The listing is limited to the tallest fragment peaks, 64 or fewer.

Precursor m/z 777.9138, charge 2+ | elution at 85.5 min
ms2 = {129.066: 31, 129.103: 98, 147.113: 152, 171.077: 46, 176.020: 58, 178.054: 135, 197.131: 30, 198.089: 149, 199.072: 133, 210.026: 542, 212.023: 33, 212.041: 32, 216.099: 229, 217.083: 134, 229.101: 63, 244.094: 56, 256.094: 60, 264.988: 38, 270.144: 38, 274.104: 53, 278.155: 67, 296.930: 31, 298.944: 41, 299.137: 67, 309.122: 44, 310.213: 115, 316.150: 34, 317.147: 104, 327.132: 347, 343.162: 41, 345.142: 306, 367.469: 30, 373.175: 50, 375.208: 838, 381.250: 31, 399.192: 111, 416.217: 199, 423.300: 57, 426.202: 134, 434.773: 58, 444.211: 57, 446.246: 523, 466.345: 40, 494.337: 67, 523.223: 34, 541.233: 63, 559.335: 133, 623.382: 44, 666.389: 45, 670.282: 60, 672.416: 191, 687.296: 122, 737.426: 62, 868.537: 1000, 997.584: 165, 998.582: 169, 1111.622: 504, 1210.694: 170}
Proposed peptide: AGSEVNEPVLLAPMK (0.99)
Modifications: none | Formula: C68H115N17O22S | Intensity explained: 81% | Bond coverage: 12 of 14 | Observed mass: 1553.813 Da
What each peak is: 129.066 -> b2, 129.103 -> y1-H2O, 147.113 -> y1, 197.131 -> internal PV, 198.089 -> b3-H2O, 199.072 -> internal SE-H2O, 216.099 -> b3, 217.083 -> internal SE, 229.101 -> internal PM, 244.094 -> internal NE, 256.094 -> internal GSE-H2O, 274.104 -> internal GSE, 278.155 -> y2, 310.213 -> internal PVL, 316.150 -> internal SEV, 317.147 -> a4, 327.132 -> b4-H2O, 343.162 -> internal EVN, 345.142 -> b4, 373.175 -> internal GSEV, 375.208 -> y3, 416.217 -> a5, 423.300 -> internal PVLL, 426.202 -> b5-H2O, 434.773 -> y8++, 444.211 -> b5, 446.246 -> y4, 494.337 -> internal PVLLA, 541.233 -> b6-NH3, 559.335 -> y5, 672.416 -> y6, 687.296 -> b7, 868.537 -> y8, 997.584 -> y9, 998.582 -> y9 isotope, 1111.622 -> y10, 1210.694 -> y11

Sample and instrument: Enzymatic digestion was performed using trypsin. Spectra were acquired on Q Exactive.